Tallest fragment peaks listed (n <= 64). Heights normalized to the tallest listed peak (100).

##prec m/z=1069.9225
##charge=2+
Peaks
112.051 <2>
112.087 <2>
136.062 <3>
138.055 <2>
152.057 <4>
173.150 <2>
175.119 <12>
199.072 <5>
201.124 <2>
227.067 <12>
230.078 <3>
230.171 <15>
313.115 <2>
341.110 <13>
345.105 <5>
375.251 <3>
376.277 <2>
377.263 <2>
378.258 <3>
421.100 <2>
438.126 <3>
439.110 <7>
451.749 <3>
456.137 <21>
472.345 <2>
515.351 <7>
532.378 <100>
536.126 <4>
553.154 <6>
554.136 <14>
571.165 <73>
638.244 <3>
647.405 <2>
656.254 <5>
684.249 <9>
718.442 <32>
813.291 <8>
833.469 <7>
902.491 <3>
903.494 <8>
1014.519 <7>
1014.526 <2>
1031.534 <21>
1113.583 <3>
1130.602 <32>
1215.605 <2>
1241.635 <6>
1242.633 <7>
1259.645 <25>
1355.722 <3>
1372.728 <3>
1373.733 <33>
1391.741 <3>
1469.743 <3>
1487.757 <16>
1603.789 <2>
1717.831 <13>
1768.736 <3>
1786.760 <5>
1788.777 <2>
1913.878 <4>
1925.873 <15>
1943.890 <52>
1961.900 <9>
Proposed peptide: [Acetyl]-S[Phospho]DNDDIEVES[Phospho]DADK[TMT6plex]R (very high)
Modifications: acetylation on the N-terminus, phosphorylation on S1, phosphorylation on S10 and a TMT 6/10/11-plex tag on K14
Error: +0.5 ppm
Explained intensity: 61%
Cleavages seen: 5 of 14
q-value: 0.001
Precursor neutral mass: 2137.830 Da
Stretches of unproven order: S1-S10
Peak identities:
112.087 imm(R-NH3)
175.119 y1
227.067 b2-H3PO4
230.078 internal DN
230.171 cleaved tag
341.110 b3-H3PO4
345.105 internal DND
456.137 b4-H3PO4
515.351 y2-NH3
532.378 y2
571.165 b5-H3PO4
647.405 y3
684.249 b6-H3PO4
718.442 y4
813.291 b7-H3PO4
833.469 y5
902.491 y6-H3PO4
1031.534 y7-H3PO4
1130.602 y8-H3PO4
1259.645 y9-H3PO4
1372.728 y10-H3PO4
1487.757 y11-H3PO4

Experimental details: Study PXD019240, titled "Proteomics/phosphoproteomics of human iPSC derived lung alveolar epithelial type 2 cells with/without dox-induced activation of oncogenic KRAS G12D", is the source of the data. The sample was obtained from Homo sapiens. Protein digestion was performed with trypsin. What were the spectra measured on? Q Exactive HF-X. The peak lists were processed by MaxQuant, which moves fragments of known charge to their 1+ m/z.